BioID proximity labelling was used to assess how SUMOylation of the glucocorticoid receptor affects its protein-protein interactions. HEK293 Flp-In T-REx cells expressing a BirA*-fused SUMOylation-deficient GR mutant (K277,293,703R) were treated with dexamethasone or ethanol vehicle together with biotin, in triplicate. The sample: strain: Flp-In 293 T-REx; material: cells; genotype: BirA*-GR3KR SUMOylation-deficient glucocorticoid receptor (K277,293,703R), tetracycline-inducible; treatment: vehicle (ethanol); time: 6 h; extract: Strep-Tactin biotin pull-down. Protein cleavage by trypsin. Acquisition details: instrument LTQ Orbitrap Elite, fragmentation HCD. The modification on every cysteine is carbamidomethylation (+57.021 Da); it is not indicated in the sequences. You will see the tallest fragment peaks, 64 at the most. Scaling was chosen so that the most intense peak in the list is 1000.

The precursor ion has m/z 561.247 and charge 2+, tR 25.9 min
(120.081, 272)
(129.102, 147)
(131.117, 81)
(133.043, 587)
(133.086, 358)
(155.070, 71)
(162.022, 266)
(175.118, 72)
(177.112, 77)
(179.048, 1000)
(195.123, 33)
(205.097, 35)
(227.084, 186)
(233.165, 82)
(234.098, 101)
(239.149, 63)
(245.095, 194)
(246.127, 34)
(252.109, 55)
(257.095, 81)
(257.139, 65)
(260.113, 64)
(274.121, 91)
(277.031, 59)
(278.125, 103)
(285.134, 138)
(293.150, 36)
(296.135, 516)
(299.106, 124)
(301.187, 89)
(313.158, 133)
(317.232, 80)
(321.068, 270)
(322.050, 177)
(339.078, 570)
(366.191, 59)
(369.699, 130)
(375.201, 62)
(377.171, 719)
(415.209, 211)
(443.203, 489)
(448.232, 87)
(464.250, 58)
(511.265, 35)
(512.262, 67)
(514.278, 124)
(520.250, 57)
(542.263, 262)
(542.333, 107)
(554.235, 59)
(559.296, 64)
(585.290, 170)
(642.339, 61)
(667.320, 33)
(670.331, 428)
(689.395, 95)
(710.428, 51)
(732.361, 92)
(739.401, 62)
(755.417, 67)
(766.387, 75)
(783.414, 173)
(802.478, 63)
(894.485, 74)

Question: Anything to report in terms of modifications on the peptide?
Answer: No modification to report.

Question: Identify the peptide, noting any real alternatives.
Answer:
* GTHFVQLCC	confident, 99%

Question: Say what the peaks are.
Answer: 120.081: imm F | 133.043: imm C(cam) | 179.048: y1 | 278.125: b3-H2O | 296.135: b3 | 321.068: y2-H2O | 339.078: y2 | 375.201: internal-FVQ | 415.209: a4 | 443.203: b4 | 512.262: internal-HFVQ | 642.339: a6 | 670.331: b6 | 755.417: a7 | 766.387: b7-NH3 | 783.414: b7